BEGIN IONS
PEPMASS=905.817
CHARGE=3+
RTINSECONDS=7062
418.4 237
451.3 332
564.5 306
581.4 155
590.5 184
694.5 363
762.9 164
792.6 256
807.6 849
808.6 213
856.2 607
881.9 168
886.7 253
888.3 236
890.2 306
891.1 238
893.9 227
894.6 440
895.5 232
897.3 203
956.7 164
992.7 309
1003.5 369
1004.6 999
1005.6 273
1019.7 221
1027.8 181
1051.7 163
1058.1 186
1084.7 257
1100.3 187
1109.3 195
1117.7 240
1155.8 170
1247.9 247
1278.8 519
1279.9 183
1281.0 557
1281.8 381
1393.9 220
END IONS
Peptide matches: {"[TMTpro]-EDLAAFVEELDK[TMTpro]VESQER": 0.60, "another sequence or form": 0.40}
Peaks accounted for: 590.5: y7(2+) or b8(2+); 1027.8: y15(2+); 956.7: y13(2+)

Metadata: The sample was sourced from Homo sapiens. Recorded for this sample: strain: HEK293T; material: cultured cells; extract: AHA-labelled newly synthesized proteins, streptavidin enrichment. Cleaved with trypsin. Run on Orbitrap Fusion Lumos, fragmented with CID. Fragment m/z values are accurate only to about 0.5.